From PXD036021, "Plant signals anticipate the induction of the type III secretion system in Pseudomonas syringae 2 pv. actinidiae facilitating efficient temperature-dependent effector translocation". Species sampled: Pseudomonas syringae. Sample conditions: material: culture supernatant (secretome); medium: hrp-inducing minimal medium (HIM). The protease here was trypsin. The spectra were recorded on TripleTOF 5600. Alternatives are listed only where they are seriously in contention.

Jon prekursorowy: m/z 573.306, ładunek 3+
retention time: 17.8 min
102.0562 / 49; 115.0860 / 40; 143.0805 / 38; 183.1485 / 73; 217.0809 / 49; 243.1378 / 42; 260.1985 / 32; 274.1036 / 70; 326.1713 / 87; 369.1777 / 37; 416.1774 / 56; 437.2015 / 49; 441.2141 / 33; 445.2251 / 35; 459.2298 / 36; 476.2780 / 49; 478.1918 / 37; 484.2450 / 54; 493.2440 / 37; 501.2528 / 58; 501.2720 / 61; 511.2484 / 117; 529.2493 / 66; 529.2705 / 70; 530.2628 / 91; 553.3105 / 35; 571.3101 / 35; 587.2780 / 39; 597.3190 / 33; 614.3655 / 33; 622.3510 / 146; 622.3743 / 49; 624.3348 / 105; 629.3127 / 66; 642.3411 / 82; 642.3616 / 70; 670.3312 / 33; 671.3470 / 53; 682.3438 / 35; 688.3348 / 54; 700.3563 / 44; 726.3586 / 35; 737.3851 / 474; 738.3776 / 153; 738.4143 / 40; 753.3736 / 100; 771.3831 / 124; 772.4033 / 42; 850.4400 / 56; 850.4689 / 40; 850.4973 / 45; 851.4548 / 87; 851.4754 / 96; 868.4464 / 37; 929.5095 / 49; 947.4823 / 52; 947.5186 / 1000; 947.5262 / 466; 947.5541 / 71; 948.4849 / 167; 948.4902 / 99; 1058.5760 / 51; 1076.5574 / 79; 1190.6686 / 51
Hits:
* AASEGLLEPLDFNTIK (near certain, 99%)
PTMs: none
Elemental formula: C77H124N18O26
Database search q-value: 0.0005
Peaks accounted for: 260.1985 (y2); 622.3510 (y5); 737.3851 (y6); 850.4689 (y7); 947.5186 (y8); 1076.5574 (y9); 143.0805 (b2); 416.1774 (b5); 529.2705 (b6); 642.3411 (b7); 771.3831 (b8); 868.4464 (b9); 929.5095 (y8-H2O); 530.2628 (y9-NH3++); 511.2484 (b6-H2O); 624.3348 (b7-H2O); 753.3736 (b8-H2O); 850.4400 (b9-H2O); 115.0860 (a2); 217.0809 (internal-SE); 274.1036 (internal-SEG); 326.1713 (internal-PLD); 478.1918 (internal-DFNT); 587.2780 (internal-PLDFN); 102.0562 (immonium E)